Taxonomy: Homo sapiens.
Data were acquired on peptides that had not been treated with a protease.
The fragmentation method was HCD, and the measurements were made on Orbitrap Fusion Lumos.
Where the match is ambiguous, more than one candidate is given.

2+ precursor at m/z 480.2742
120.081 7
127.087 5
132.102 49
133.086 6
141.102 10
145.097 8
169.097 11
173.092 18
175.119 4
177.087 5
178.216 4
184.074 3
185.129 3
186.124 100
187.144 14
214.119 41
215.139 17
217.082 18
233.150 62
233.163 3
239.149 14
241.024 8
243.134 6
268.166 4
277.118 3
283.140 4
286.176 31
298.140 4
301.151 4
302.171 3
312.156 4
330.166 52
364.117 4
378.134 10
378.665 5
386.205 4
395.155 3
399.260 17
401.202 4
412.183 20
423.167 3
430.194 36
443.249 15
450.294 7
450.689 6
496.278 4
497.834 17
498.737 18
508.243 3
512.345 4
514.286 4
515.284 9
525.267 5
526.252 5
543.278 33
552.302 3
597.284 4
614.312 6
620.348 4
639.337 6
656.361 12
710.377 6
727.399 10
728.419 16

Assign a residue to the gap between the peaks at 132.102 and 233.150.
Taking the difference yields 101.048, in agreement with threonine (T), residue mass 101.048.

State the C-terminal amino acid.
L/I = leucine or isoleucine.

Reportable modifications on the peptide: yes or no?
No, none to report.

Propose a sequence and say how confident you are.
NVSEIIATI - firm, 99%

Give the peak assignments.
132.102: y1, 145.097: internal AT-CO, 173.092: internal AT, 185.129: internal IA, 186.124: a2, 214.119: b2, 215.139: y2-H2O, 217.082: internal SE, 233.150: y2, 243.134: internal EI, 283.140: b3-H2O, 286.176: y3-H2O, 301.151: b3, 312.156: internal SEI-H2O, 330.166: internal SEI, 399.260: y4-H2O, 412.183: b4-H2O, 430.194: b4, 443.249: internal SEII, 512.345: y5-H2O, 515.284: a5, 525.267: b5-H2O, 526.252: b5-NH3, 543.278: b5, 639.337: b6-NH3, 656.361: b6, 710.377: b7-NH3, 727.399: b7, 728.419: y7-H2O

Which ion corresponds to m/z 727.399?
It is b7 at m/z 727.399: the first 7 residues (NVSEIIA), charge 1+.